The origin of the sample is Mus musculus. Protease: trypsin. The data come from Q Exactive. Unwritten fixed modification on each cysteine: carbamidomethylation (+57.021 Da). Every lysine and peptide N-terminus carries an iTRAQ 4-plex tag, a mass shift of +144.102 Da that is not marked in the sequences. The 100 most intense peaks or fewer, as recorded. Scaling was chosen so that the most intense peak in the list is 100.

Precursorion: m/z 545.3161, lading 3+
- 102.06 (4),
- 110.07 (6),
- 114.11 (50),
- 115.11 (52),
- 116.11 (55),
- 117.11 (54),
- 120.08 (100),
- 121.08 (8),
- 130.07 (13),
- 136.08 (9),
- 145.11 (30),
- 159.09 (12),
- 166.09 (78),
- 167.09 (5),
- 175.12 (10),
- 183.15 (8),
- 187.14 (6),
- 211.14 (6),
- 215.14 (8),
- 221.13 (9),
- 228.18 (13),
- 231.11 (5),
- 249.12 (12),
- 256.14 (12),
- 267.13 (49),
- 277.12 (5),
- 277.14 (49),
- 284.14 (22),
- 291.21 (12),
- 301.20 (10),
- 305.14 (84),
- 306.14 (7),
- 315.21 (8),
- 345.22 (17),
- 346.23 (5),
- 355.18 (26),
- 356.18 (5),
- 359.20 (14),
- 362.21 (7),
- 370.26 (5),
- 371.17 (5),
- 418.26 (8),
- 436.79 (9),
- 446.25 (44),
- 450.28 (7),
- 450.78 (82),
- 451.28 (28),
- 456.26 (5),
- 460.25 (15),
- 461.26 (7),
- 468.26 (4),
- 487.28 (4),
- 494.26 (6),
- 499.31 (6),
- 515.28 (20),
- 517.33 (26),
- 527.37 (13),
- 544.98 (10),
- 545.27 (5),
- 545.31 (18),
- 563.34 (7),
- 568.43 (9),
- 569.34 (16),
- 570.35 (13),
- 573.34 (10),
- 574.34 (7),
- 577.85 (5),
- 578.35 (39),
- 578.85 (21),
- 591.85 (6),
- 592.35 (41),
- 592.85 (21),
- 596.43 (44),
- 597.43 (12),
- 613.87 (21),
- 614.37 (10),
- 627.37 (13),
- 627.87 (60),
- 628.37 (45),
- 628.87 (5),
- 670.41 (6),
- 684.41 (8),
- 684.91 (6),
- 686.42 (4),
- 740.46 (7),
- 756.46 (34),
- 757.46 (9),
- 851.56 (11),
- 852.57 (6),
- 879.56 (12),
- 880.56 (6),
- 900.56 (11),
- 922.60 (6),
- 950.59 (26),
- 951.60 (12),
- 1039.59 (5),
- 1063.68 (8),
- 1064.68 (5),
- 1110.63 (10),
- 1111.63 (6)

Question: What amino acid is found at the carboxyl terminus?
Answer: Phenylalanine (F)

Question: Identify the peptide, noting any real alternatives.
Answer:
- CPLLKPWALTF (confidence 99%)

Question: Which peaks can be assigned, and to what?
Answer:
reporter ion 114.11
reporter ion 115.11
reporter ion 116.11
reporter ion 117.11
Imm-F 120.08
Imm-F 13C 121.08
tag ion 145.11
Imm-W 159.09
y1 166.09
y1 13C 167.09
internal PL-CO 183.15
internal LT-CO 187.14
internal PL 211.14
internal LT 215.14
y2-H2O 249.12
internal PW-CO 256.14
y2 267.13
a1 277.14
internal PW 284.14
b1 305.14
b1 13C 306.14
internal PWA 355.18
internal PWA 13C 356.18
y3-H2O 362.21
internal KP 370.26
b5^2+ 450.78
b5^2+ 13C 451.28
internal PWAL 468.26
a3 487.28
b6^2+ 499.31
b3 515.28
b7^2+ 592.35
b7^2+ 13C 592.85
internal PLLK 596.43
internal PLLK 13C 597.43
internal KPWA 627.37
b8^2+ 627.87
b8^2+ 13C 628.37
b8^2+ 13C2 628.87
b9^2+ 684.41
b9^2+ 13C 684.91
internal PLLKPW 879.56
internal PLLKPW 13C 880.56
b5 900.56

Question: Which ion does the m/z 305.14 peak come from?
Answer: The m/z 305.14 peak is b1, meaning the first residue (C), charge 1+.